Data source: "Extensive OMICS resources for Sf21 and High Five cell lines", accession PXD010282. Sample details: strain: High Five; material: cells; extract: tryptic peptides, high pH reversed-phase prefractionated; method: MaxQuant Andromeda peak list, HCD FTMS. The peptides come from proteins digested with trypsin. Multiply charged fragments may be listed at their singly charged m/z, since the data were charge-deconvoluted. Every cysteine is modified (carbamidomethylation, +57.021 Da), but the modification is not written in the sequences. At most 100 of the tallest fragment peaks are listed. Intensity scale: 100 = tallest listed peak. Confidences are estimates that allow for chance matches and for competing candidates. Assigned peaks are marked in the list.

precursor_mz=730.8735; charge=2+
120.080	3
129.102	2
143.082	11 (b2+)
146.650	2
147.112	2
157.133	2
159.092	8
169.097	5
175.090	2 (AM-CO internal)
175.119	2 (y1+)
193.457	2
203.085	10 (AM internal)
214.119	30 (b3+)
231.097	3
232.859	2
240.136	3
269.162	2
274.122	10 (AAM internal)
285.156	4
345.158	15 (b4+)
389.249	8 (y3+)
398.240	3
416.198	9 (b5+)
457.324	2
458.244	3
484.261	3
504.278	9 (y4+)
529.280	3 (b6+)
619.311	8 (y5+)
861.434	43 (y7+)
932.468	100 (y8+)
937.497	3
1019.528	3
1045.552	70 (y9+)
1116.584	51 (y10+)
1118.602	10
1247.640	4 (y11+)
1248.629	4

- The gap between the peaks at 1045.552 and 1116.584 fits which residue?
  The interval measures 71.032 and matches alanine (A), residue mass 71.037.

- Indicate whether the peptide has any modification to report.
  Modifications to report: none.

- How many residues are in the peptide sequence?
  Residue count: 14.

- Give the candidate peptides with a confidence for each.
  AAAMALAEIDDTLR (very strong)

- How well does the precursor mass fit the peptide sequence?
  Referenced to the computed m/z of 730.8743, the error is -1.1 ppm.

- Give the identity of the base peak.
  Ion y8+ is the peak at m/z 932.468: the last 8 residues (AEIDDTLR), charge 1+.

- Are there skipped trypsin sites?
  None present.

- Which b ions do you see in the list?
  b2, b3, b4, b5 and b6.